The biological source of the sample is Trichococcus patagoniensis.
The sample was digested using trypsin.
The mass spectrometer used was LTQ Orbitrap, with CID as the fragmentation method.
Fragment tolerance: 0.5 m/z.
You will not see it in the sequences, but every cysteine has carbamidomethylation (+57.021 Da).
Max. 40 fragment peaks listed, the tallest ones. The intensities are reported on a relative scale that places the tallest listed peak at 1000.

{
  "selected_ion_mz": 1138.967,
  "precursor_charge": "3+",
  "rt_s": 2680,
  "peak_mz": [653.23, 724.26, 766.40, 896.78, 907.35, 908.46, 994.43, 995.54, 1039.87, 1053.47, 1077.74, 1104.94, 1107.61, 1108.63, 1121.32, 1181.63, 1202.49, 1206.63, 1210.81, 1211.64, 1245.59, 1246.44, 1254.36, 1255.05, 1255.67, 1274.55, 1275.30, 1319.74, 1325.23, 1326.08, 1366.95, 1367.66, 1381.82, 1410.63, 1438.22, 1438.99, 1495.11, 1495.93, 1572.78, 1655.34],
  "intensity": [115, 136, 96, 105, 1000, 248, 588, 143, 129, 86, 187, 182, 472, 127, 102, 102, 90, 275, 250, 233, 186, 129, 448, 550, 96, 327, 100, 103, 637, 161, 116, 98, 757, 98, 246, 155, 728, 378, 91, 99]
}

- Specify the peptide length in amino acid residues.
  Its length is 31 residues.

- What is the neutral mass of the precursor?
  First m/z − 1.00728, then × 3: 3413.879 Da.

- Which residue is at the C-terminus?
  Residue: arginine (R).

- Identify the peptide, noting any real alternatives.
  IAIKNLITGEQYEESYDKLVLSPGASPILPR
Conf.: 99%

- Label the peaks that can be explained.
  b6 653.23
y14++ 724.26
b7 766.40
y9 907.35
y9 13C 908.46
y10 994.43
y10 13C 995.54
b10 1053.47
y29+++ 1077.74
b19++ 1104.94
y11 1107.61
y11 13C 1108.63
b11 or y21++ 1181.63
y12 1206.63
b22-H2O++ 1245.59
b22++ 1255.05
y23++ 1274.55
y13 1319.74
y24++ 1325.23
b25++ 1366.95
y25++ 1381.82
b26++ 1410.63
y26++ 1438.22
y27++ 1495.11
b29++ 1572.78